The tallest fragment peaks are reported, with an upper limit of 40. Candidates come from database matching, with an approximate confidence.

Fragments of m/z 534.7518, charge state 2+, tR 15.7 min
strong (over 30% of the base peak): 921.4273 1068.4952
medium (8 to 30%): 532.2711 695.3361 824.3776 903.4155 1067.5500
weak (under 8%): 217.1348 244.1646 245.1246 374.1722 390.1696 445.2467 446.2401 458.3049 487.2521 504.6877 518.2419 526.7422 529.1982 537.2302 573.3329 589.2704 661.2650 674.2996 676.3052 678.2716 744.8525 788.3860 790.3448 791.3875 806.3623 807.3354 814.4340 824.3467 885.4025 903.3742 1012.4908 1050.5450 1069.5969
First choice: FPEYSSNPK
Posterior probability: 0.99
Molecular formula: C49H69N11O16; Monoisotopic mass: 1067.4924 Da; Precursor error: -3.1 ppm; Bond coverage: 6 of 8; Protein match: Periplasmic solute binding protein (Amuc_0053, B2ULB0); Residues: 255-263; Species: Akkermansia muciniphila; Neutral mass: 1067.489 Da; Cleavage: one end was not made by the enzyme
Labelled peaks: a2 217.13; y2 244.16; b2 245.12; b3 374.17; y4 445.25; y5 532.27; b4 537.23; int PEYSSN 678.27; y6 695.34; y7-H2O 806.36; b7-H2O 807.34; y7 824.38; y8-H2O 903.42; y8 921.43; parent 1068.50

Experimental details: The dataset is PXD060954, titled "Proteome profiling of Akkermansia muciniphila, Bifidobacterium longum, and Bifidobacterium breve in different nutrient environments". The specimen is from Akkermansia muciniphila ATCC BAA-835. Sample details: strain: ATCC BAA-835; treatment: monoculture; medium: BHI base medium; material: cell pellet; time: 24 h. For digestion, trypsin was used. Instrument: timsTOF Pro.